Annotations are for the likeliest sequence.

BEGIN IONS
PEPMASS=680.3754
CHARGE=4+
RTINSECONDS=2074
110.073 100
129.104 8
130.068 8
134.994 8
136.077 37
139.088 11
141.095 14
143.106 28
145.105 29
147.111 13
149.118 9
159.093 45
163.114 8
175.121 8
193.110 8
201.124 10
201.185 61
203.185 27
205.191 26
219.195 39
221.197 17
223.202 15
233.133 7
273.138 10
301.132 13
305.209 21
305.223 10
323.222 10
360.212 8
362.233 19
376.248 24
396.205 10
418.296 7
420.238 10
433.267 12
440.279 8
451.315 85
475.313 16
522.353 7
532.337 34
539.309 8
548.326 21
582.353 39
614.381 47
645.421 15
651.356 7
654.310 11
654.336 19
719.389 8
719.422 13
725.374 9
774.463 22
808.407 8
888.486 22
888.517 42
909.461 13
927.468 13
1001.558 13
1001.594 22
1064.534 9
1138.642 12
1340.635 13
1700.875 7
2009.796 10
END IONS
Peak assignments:
- immonium H, 110.07
- y1, 451.32
- immonium W, 159.09
- b6, 888.52
- y2, 582.35
- immonium Y, 136.08
- b3, 532.34
- b5, 774.46
- y4-NH3, 888.49
- b7, 1001.59
- whole tag, 305.21
- b1, 362.23
- b2, 475.31
- b4, 645.42
- y5-NH3, 1001.56
- y3, 719.42
- b8, 1138.64
- y3²⁺, 360.21
- b13, 1700.88
- b9²⁺, 651.36
Candidate peptides:
  [iTRAQ8plex]-GIGIENIHYLNDGLWHMK[iTRAQ8plex]: probable, 90%
PTMs: an iTRAQ 8-plex tag on the N-terminus and an iTRAQ 8-plex tag on K18; Chemical formula: C110[13C]14H192N32[15N]2O32S; Monoisotopic mass: 2717.4573 Da; Precursor error: +5.6 ppm; Matched intensity: 46%; Cleavages seen: 13 of 17; Protein: Malignant T-cell-amplified sequence (MCTS1, A0ABI7VVT8); Precursor neutral mass: 2717.472 Da

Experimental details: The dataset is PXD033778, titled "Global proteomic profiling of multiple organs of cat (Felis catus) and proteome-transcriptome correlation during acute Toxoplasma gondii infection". This sample is of Felis catus origin. Conditions of this sample: time: 7 days post-infection. Cleaved with trypsin. Data acquired on TripleTOF 5600.